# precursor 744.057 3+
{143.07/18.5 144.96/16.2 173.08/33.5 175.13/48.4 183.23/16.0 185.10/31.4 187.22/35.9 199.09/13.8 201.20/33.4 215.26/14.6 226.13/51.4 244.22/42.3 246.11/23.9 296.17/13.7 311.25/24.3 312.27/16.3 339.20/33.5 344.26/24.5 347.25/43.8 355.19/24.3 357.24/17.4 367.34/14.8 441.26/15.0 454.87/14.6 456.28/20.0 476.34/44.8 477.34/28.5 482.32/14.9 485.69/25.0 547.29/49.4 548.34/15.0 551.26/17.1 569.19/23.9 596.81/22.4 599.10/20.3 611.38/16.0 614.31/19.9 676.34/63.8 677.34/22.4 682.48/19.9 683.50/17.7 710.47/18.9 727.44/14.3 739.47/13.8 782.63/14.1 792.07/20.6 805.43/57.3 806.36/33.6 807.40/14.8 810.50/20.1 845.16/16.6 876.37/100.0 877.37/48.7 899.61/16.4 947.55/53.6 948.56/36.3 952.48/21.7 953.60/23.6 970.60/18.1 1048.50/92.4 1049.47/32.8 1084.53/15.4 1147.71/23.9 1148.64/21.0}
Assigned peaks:
175.13  y1
246.11  y2
347.25  y3
476.34  y4
547.29  y5
676.34  y6
805.43  y7
876.37  y8
947.55  y9
1048.50  y10
1147.71  y11
143.07  b2
244.22  b3
357.24  b4
899.61  b9
970.60  b10
226.13  b3-H2O
682.48  b7-H2O
810.50  b8-H2O
952.48  b10-H2O
953.60  b10-NH3
548.34  y5 13C
677.34  y6 13C
806.36  y7 13C
877.37  y8 13C
948.56  y9 13C
1049.47  y10 13C
1148.64  y11 13C
Peptide call: AATITELQAALVTAAEEAETAR
Match probability: 99%
PTMs: none
Theoretical neutral mass: 2229.1489 Da
Bonds covered: 16 of 21
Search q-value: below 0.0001
Source protein: YhaN AAA domain-containing protein (MSMEG_5002, A0R266)
Residues: 299-320
Organism: Mycolicibacterium smegmatis
Residues the ladder does not order: T5-A9

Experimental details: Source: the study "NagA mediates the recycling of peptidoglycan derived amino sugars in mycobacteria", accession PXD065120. This sample is of Mycolicibacterium smegmatis origin. Recorded for this sample: material: whole cells; medium: Middlebrook 7H9; time: mid-exponential phase (OD600 0.8); genotype: wild type. Protease: trypsin. The mass spectrometer was Orbitrap Fusion. The fragment scans are low resolution (about ±0.5 m/z).